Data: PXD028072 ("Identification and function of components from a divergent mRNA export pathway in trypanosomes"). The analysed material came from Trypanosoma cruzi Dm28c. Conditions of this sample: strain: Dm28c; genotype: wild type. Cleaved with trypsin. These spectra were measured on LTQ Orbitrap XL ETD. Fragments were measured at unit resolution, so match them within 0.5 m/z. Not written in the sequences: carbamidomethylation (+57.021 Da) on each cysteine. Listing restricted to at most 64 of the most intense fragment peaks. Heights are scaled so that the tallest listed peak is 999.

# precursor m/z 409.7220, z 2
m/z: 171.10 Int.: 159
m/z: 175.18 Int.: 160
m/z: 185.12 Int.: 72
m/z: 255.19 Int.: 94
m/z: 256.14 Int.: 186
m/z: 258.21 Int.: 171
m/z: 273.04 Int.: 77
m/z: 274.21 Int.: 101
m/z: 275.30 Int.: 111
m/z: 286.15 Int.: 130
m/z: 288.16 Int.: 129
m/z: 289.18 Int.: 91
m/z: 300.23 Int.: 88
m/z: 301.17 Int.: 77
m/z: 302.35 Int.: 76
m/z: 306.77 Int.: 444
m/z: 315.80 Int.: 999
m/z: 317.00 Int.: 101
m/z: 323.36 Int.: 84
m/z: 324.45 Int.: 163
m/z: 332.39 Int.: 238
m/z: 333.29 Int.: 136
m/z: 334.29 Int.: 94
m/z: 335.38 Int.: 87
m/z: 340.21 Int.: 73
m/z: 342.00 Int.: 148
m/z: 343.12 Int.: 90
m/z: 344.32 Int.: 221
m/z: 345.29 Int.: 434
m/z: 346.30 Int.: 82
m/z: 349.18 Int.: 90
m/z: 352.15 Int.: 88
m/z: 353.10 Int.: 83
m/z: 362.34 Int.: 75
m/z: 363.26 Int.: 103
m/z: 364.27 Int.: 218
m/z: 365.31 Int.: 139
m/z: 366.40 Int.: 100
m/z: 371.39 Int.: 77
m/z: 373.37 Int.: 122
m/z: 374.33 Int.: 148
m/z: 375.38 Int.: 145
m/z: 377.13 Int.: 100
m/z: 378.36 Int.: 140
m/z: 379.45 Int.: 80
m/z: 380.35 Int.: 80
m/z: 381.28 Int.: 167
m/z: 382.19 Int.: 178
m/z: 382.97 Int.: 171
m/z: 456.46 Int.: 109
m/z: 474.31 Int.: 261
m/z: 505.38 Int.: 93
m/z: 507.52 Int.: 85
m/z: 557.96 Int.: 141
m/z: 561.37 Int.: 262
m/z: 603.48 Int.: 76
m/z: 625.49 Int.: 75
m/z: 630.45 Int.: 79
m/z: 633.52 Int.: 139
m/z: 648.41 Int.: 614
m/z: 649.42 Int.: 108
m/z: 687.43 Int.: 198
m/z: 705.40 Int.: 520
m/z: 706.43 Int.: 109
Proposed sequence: IGSSEGLR
Conf.: 0.90
Alternative assignments: IGSSEGIR, 0.10
The I/L forms fit the peaks equally well.
Elemental formula: C33H59N11O13
Precursor error: +0.1 ppm
Matched intensity: 41%
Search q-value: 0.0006
Precursor neutral mass: 817.429 Da
Residues whose order the peaks leave open: S4-E5
Peak assignments (first sequence):
m/z: 171.10 Int.: 159 = b2
m/z: 175.18 Int.: 160 = y1
m/z: 185.12 Int.: 72 = n/a
m/z: 255.19 Int.: 94 = n/a
m/z: 256.14 Int.: 186 = n/a
m/z: 258.21 Int.: 171 = b3
m/z: 273.04 Int.: 77 = n/a
m/z: 274.21 Int.: 101 = n/a
m/z: 275.30 Int.: 111 = n/a
m/z: 286.15 Int.: 130 = n/a
m/z: 288.16 Int.: 129 = y2
m/z: 289.18 Int.: 91 = n/a
m/z: 300.23 Int.: 88 = n/a
m/z: 301.17 Int.: 77 = n/a
m/z: 302.35 Int.: 76 = n/a
m/z: 306.77 Int.: 444 = n/a
m/z: 315.80 Int.: 999 = y6-H2O 2+
m/z: 317.00 Int.: 101 = n/a
m/z: 323.36 Int.: 84 = n/a
m/z: 324.45 Int.: 163 = n/a
m/z: 332.39 Int.: 238 = n/a
m/z: 333.29 Int.: 136 = n/a
m/z: 334.29 Int.: 94 = n/a
m/z: 335.38 Int.: 87 = n/a
m/z: 340.21 Int.: 73 = n/a
m/z: 342.00 Int.: 148 = n/a
m/z: 343.12 Int.: 90 = n/a
m/z: 344.32 Int.: 221 = n/a
m/z: 345.29 Int.: 434 = y3
m/z: 346.30 Int.: 82 = n/a
m/z: 349.18 Int.: 90 = n/a
m/z: 352.15 Int.: 88 = n/a
m/z: 353.10 Int.: 83 = n/a
m/z: 362.34 Int.: 75 = n/a
m/z: 363.26 Int.: 103 = n/a
m/z: 364.27 Int.: 218 = n/a
m/z: 365.31 Int.: 139 = n/a
m/z: 366.40 Int.: 100 = n/a
m/z: 371.39 Int.: 77 = n/a
m/z: 373.37 Int.: 122 = n/a
m/z: 374.33 Int.: 148 = n/a
m/z: 375.38 Int.: 145 = n/a
m/z: 377.13 Int.: 100 = n/a
m/z: 378.36 Int.: 140 = n/a
m/z: 379.45 Int.: 80 = n/a
m/z: 380.35 Int.: 80 = n/a
m/z: 381.28 Int.: 167 = n/a
m/z: 382.19 Int.: 178 = n/a
m/z: 382.97 Int.: 171 = n/a
m/z: 456.46 Int.: 109 = n/a
m/z: 474.31 Int.: 261 = y4 or b5
m/z: 505.38 Int.: 93 = n/a
m/z: 507.52 Int.: 85 = n/a
m/z: 557.96 Int.: 141 = n/a
m/z: 561.37 Int.: 262 = y5
m/z: 603.48 Int.: 76 = n/a
m/z: 625.49 Int.: 75 = n/a
m/z: 630.45 Int.: 79 = y6-H2O
m/z: 633.52 Int.: 139 = n/a
m/z: 648.41 Int.: 614 = y6
m/z: 649.42 Int.: 108 = y6 isotope
m/z: 687.43 Int.: 198 = y7-H2O
m/z: 705.40 Int.: 520 = y7
m/z: 706.43 Int.: 109 = y7 isotope